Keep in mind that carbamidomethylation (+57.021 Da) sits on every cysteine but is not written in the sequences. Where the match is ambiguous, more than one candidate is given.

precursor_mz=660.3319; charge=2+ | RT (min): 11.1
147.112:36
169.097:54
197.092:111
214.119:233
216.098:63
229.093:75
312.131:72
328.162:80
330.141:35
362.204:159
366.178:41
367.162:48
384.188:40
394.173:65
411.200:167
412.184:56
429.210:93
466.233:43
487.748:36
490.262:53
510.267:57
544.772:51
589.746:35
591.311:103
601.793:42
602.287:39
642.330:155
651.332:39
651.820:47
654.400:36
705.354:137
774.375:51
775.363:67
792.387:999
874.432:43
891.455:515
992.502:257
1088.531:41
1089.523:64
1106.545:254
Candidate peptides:
1) VNNTVSNTQSQK [99%]
Modifications: none
Formula: C52H90N18O22
Calculated monoisotopic mass: 1318.6477 Da
Error: +1.2 ppm
Share of listed intensity explained: 89%
Bond coverage: 9 of 11
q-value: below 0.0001
Source protein: AIG1-type G domain-containing protein (KIW84_014572, A0A9D5GZA4)
Organism: Pisum sativum
Residues the ladder does not order: V1-N2, S10-Q11
Fragment matches: 792.387 is y7 | 891.455 is y8 | 992.502 is y9 | 1106.545 is y10 | 214.119 is b2 | 411.200 is b4-H2O | 362.204 is y3 | 705.354 is y6 | 197.092 is b2-NH3 | 591.311 is y5 | 429.210 is b4 | 328.162 is b3 | 229.093 is int. NN | 312.131 is int. NNT-H2O | 775.363 is y7-NH3 | 1089.523 is y10-NH3 | 216.098 is int. NT | 510.267 is b5-H2O | 412.184 is b4-NH3 | 490.262 is y4 | 544.772 is y10-H2O 2+ | 774.375 is y7-H2O | 651.820 is prec-NH3 2+ | 874.432 is y8-NH3 | 601.793 is y11-H2O 2+ | 1088.531 is y10-H2O | 651.332 is prec-H2O 2+ | 602.287 is y11-NH3 2+ | 487.748 is y9-H2O 2+ | 147.112 is y1 | 330.141 is int. NNT

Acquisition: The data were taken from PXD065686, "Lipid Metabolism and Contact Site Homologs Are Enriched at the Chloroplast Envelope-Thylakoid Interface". This sample is of Lathyrus oleraceus origin. Experimental condition: material: chloroplast membrane fraction; extract: sucrose gradient membrane fraction, in-gel tryptic digest. Cleavage enzyme: trypsin. The instrument was Orbitrap Eclipse.